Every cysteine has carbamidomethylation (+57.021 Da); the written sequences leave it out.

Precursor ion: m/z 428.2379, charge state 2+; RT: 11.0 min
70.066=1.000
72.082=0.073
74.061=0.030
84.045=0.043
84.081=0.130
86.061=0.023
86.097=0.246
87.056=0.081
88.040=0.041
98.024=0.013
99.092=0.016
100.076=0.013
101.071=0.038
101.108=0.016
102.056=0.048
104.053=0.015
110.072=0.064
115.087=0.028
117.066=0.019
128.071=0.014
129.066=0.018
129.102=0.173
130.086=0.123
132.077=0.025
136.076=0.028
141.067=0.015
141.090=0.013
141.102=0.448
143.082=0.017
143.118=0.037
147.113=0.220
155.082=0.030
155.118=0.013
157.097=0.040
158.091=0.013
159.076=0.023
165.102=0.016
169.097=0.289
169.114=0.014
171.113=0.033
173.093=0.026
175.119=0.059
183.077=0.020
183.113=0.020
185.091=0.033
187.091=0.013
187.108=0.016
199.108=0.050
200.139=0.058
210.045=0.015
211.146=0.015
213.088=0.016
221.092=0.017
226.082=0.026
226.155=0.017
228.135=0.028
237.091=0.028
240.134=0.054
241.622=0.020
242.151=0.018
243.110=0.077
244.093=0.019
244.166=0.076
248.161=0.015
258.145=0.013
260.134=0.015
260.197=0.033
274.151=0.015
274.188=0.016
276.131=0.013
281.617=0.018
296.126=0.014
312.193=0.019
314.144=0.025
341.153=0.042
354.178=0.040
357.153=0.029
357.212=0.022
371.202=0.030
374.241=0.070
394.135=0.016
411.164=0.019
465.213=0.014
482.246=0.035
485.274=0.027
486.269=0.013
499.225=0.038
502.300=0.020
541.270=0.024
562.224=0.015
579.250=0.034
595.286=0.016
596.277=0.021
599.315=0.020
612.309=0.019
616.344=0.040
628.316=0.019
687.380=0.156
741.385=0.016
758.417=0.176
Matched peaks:
* 147.113 = y1
* 260.197 = y2
* 374.241 = y3
* 502.300 = y4
* 616.344 = y5
* 687.380 = y6
* 758.417 = y7
* 169.097 = b2
* 240.134 = b3
* 354.178 = b4
* 596.277 = b6
* 129.102 = y1-H2O
* 130.086 = y1-NH3
* 357.212 = y3-NH3
* 485.274 = y4-NH3
* 599.315 = y5-NH3
* 741.385 = y7-NH3
* 371.202 = y7-NH3++
* 465.213 = b5-NH3
* 579.250 = b6-NH3
* 141.102 = a2
* 115.087 = int(AA-CO)
* 143.082 = int(AA)
* 200.139 = int(NI-CO)
* 228.135 = int(NI)
* 243.110 = int(NQ)
* 314.144 = int(ANQ)
* 357.153 = int(NQN)
* 70.066 = imm P
* 84.045 = imm Q-NH3
* 84.081 = imm K-NH3
* 86.097 = imm L/I
* 87.056 = imm N
* 101.071 = imm Q
* 101.108 = imm K
Call: PAANQNIK (prob. 99%)
Modified residues: none
Elemental formula: C36H62N12O12
Theoretical neutral mass: 854.4610 Da
Error: +0.3 ppm
Share of listed intensity explained: 71%
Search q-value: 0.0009
Taxon: Caenorhabditis elegans
Measured neutral mass: 854.461 Da
Order not fixed by the main ion series: none

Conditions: Species listed for the study: Caenorhabditis elegans and Homo sapiens. Proteolysis was carried out with trypsin. Note that the data were acquired on Q Exactive HF with HCD fragmentation.